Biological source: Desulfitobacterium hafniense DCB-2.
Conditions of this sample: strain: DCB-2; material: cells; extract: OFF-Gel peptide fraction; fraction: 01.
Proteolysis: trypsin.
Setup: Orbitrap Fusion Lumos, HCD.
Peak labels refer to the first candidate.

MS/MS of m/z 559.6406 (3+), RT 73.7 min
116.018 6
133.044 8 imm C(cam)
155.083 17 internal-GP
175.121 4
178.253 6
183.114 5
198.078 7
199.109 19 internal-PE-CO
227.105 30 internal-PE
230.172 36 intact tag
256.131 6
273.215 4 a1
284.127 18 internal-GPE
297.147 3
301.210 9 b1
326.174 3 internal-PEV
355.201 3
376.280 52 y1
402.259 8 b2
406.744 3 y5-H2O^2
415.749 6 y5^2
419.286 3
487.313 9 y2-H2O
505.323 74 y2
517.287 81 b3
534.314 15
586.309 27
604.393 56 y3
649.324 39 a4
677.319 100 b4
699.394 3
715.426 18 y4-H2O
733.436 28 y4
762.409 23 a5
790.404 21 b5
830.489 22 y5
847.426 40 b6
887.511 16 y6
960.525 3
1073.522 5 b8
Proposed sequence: (tmt)-ATDC(cam)IGPEVEK(tmt)
P(correct): 99%
Mods: a TMT 6/10/11-plex tag on the N-terminus, carbamidomethylation on C4 and a TMT 6/10/11-plex tag on K11; Chemical formula: C66[13C]8H123N15[15N]2O24S; Theoretical neutral mass: 1675.8857 Da; Error: +8.5 ppm; Bond coverage: 10 of 10; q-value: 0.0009; Species: Desulfitobacterium hafniense; Observed mass: 1675.900 Da; Stretches of unproven order: none